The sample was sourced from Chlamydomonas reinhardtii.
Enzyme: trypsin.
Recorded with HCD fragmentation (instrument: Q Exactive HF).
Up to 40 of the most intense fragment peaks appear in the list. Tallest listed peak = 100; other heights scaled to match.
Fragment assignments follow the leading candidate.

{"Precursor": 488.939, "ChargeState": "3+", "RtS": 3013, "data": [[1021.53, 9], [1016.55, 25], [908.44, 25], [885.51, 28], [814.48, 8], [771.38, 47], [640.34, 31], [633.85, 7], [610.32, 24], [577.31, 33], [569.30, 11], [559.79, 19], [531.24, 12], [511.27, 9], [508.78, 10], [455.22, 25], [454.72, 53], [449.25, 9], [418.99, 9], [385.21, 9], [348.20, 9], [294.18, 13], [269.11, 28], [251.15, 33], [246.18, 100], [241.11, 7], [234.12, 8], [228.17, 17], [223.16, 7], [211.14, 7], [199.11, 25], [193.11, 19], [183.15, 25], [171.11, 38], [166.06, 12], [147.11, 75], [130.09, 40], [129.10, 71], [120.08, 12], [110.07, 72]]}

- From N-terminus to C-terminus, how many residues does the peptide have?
  13 residues in total.

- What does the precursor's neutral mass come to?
  The calculation (m/z − 1.00728) × 3 returns 1463.795 Da.

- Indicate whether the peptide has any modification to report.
  Nope.

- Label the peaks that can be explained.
  y1 = 147.11 | y2 = 246.18 | y7 = 814.48 | y8 = 885.51 | y9 = 1016.55 | y9^2+ = 508.78 | y10^2+ = 577.31 | y10^3+ = 385.21 | y11^2+ = 633.85 | b2 = 199.11 | b4 = 449.25 | b11^2+ = 610.32 | y1-18 = 129.10 | y1-17 = 130.09 | y2-18 = 228.17 | b3-18 = 294.18 | a2 = 171.11 | internal PL-28 = 183.15 | internal PL = 211.14 | internal LH-28 = 223.16 | internal HM-28 = 241.11 | internal LH = 251.15 | internal HM = 269.11 | internal PLH = 348.20 | immonium H = 110.07

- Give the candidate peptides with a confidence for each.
  TPLHMASLRPDVK - 0.99